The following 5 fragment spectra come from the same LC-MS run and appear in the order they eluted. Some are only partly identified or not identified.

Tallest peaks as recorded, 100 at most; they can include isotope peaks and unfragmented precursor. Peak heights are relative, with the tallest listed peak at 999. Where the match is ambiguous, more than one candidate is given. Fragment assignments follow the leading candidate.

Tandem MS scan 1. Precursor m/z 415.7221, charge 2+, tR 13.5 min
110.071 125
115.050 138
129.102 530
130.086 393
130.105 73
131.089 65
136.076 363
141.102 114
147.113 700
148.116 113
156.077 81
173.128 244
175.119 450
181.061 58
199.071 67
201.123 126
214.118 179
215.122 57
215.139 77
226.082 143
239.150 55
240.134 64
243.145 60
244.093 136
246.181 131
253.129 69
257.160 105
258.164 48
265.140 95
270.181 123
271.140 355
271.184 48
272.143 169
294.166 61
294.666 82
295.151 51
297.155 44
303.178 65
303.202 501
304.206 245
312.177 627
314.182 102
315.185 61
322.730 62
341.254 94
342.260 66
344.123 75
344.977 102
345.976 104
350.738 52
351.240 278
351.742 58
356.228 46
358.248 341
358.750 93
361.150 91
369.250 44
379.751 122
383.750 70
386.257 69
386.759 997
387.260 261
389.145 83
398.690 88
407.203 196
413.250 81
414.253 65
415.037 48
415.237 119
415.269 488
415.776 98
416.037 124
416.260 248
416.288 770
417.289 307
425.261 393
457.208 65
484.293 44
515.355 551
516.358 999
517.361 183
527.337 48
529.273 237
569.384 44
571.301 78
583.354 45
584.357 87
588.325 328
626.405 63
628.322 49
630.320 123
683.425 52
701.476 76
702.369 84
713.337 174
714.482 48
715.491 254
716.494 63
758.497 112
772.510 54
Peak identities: 175.119 y1 +R, 303.178 y2 +Q, 529.273 y4 +PE, 265.140 y4²⁺, 630.320 y5 +T, 201.123 b2 +SL, 173.128 a2
Putative peptide: SLTPEQR - likely, 70%

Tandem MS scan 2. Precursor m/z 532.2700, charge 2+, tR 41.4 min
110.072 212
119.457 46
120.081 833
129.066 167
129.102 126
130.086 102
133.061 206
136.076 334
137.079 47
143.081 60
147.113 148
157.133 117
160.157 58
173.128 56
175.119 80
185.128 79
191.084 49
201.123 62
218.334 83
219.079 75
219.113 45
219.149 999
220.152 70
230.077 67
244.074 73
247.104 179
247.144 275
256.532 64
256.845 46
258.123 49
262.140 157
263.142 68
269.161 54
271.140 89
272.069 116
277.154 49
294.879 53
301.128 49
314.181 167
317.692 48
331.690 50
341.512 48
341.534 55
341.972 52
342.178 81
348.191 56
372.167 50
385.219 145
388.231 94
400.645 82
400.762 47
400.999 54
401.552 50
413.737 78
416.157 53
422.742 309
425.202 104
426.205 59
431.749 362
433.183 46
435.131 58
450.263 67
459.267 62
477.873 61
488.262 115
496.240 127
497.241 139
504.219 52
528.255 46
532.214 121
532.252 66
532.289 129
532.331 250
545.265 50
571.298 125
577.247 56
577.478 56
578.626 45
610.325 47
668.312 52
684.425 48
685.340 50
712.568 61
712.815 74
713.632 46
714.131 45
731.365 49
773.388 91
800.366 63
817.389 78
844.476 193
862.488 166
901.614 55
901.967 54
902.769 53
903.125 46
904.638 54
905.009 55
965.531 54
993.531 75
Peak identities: 133.061 y1 +N, 247.104 y2 +N, 433.183 y3 +W, 504.219 y4 +A, 817.389 y6 +AK(gg), 247.144 b2 +FV, 230.077 y2-NH3, 416.157 y3-NH3, 800.366 y6-NH3, 219.149 a2, 372.167 AWN internal, 385.219 AK(gg)A internal, 571.298 AK(gg)AW internal, 120.081 F immonium, 220.152 a2 13C
Putative peptide: FVAK(gg)AWNN - likely, 75%

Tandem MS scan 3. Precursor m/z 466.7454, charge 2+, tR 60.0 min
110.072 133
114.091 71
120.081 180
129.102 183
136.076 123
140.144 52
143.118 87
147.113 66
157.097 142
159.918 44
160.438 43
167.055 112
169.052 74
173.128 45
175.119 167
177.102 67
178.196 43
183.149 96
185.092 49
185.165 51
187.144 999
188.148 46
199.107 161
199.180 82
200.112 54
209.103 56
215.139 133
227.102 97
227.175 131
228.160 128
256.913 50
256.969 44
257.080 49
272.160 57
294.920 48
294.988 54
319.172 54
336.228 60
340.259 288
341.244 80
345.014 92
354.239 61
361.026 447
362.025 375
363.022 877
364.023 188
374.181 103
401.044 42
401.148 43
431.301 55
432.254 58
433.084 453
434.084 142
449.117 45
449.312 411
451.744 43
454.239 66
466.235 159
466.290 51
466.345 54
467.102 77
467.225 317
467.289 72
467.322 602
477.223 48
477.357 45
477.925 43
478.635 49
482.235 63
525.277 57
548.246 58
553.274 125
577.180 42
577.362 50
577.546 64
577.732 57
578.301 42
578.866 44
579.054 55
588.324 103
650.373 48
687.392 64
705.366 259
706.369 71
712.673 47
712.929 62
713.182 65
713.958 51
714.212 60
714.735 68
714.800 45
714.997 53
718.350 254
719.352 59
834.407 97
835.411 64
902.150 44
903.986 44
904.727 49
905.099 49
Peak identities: -
Putative peptide: unknown

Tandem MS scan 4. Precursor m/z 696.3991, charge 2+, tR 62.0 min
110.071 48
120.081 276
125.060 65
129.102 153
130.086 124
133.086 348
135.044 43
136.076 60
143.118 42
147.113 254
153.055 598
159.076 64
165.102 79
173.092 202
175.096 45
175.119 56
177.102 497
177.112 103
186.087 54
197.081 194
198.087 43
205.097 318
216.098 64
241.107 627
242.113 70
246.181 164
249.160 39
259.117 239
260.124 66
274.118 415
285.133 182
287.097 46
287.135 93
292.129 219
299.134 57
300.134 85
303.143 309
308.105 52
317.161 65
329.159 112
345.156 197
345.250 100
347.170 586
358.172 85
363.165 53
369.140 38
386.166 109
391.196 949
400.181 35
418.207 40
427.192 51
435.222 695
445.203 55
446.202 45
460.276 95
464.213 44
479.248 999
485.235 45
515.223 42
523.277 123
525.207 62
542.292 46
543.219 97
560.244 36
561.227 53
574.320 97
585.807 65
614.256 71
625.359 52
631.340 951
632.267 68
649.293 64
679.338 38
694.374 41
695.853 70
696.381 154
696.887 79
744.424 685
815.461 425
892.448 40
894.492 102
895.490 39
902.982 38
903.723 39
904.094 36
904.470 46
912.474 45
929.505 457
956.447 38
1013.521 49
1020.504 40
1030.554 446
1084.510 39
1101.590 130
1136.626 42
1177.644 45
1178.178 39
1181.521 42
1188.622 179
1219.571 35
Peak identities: 147.113 y1 +K, 246.181 y2 +V, 345.250 y3 +V, 694.374 y6 +YGE, 894.492 y8 +SL, 1136.626 y9 +K(gg), 625.359 y10²⁺ +I, 129.102 y1-H2O, 130.086 y1-NH3, 136.076 Y immonium, 895.490 y8 13C
Putative peptide: AAIK(gg)SLYGEVVK - likely, 80%
Probable second peptide in the scan: GFSATNAIGNDVVK, 2+, precursor 696.86. Ions: 205.097 b2, 292.129 b3, 363.165 b4, 460.276 y4, 464.213 b5, 574.320 y5, 631.340 y6, 649.293 b7, 744.424 y7, 815.461 y8, 929.505 y9, 1030.554 y10, 1101.590 y11, 1188.622 y12

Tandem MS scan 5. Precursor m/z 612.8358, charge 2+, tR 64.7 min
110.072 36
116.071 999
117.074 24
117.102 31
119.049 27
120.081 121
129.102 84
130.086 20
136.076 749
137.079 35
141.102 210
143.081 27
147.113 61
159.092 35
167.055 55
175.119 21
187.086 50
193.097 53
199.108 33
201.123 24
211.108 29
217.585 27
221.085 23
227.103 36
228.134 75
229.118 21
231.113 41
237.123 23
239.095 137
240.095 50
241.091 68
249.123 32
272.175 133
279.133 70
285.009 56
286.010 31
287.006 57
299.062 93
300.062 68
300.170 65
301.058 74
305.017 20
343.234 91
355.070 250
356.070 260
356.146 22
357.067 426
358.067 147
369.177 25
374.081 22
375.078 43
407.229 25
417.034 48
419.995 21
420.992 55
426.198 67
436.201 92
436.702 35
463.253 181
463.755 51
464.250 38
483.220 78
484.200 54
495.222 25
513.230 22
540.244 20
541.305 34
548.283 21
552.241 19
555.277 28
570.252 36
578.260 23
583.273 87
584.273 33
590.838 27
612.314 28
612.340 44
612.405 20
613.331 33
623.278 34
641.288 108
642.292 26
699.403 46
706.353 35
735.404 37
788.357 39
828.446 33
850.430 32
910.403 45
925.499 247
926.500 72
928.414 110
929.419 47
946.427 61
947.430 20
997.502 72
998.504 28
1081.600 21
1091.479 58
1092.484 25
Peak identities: 147.113 y1 +K, 343.234 y3 +PV, 699.403 y6 +EQV, 828.446 y7 +E, 925.499 y8 +P, 463.253 y8²⁺, 300.170 b2 +IW, 129.102 y1-H2O, 130.086 y1-NH3, 272.175 a2, 159.092 W immonium, 463.755 y8²⁺ 13C, 926.500 y8 13C
Putative peptide: IWPEEQVPVK - likely, 75%

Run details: Source organism: Phaffia rhodozyma. Conditions of this sample: strain: CBS 6938; material: cells; time: 12 h culture; extract: K-ε-GG ubiquitin remnant peptide enrichment. Digestion of the proteins employed trypsin. These are HCD spectra acquired on Q Exactive HF-X.